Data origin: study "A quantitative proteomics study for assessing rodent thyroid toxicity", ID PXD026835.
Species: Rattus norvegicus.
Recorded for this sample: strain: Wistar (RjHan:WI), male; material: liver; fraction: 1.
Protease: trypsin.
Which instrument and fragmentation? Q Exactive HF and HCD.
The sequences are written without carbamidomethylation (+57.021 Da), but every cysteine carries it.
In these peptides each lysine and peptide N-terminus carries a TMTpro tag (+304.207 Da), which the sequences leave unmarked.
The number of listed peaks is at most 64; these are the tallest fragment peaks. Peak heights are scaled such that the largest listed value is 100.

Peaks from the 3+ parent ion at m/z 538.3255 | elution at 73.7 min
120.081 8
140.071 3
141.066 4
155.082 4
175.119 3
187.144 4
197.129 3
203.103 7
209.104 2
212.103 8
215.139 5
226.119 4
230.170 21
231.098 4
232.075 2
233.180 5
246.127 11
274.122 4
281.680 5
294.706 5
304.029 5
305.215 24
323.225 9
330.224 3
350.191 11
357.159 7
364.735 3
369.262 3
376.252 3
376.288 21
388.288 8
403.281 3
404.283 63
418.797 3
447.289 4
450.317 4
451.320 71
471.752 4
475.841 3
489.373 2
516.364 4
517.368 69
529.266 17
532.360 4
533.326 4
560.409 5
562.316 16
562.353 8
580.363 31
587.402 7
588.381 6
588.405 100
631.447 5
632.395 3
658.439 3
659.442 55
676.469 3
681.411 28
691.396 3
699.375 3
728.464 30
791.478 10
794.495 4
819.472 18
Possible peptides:
1. VLAACLTEK	confident
Modified residues: only the fixed ones
Formula: C59[13C]14H127N13[15N]4O20S
Neutral mass: 1611.955 Da
Fragment assignments: 187.144 int LT-CO | 197.129 int LT-H2O | 203.103 int TE-CO | 215.139 int LT | 231.098 int TE | 232.075 int AC | 246.127 int CL-CO | 274.122 int CL | 281.680 y2-H2O^2 | 305.215 whole tag | 376.288 a1 | 404.283 b1 | 451.320 y1 | 489.373 a2 | 517.368 b2 | 560.409 a3 | 562.353 y2-H2O | 580.363 y2 | 588.405 b3 | 631.447 a4 | 659.442 b4 | 681.411 y3 | 791.478 a5 | 794.495 y4 | 819.472 b5